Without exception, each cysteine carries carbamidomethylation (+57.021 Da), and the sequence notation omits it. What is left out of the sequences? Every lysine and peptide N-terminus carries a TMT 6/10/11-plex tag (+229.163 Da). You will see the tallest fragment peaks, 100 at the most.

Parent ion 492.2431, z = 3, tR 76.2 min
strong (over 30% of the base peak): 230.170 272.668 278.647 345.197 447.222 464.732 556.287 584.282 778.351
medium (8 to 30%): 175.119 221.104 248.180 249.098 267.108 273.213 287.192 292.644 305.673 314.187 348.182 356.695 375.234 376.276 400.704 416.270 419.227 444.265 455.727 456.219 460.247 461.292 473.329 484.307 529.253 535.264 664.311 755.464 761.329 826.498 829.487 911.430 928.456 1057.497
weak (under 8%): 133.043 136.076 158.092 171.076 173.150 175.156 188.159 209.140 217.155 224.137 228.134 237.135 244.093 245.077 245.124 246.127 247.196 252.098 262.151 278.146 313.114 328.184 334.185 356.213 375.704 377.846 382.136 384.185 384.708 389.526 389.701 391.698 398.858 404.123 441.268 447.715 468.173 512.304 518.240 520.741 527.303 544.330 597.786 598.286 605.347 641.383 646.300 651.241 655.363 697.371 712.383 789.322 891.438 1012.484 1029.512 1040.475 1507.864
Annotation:
* 175.119 = y1
* 262.151 = y2
* 375.234 = y3
* 535.264 = y4
* 664.311 = y5
* 778.351 = y6
* 891.438 = y7
* 287.192 = b1
* 447.222 = b2
* 584.282 = b3
* 292.644 = b3++
* 697.371 = b4
* 158.092 = y1-NH3
* 245.124 = y2-NH3
* 518.240 = y4-NH3
* 646.300 = y5-H2O
* 761.329 = y6-NH3
* 598.286 = b8-H2O++
* 419.227 = a2
* 556.287 = a3
* 404.123 = NEC internal
* 133.043 = imm(C(cam))
* 230.170 = cleaved tag
Likeliest peptide: GCHINECLSR (0.99)
Mods: only the fixed ones; Chemical formula: C56[13C]4H100N19[15N]O19S2; Theoretical neutral mass: 1473.7020 Da; Precursor mass error: +3.7 ppm; Intensity explained: 31%; Bond coverage: 9 of 9; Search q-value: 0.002; From protein: Prolow-density lipoprotein receptor-related protein 1 (LRP1, Q07954); Species: Homo sapiens

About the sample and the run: Sample source (organism): Homo sapiens. Conditions of this sample: material: lung tissue; clinical group: never-smoker lung adenocarcinoma without EGFR or ALK alteration; extract: tryptic peptides, high-pH reversed-phase fraction, global proteome; fraction: 3. enzyme=trypsin. Instrument used: Q Exactive. Fragmentation used: HCD.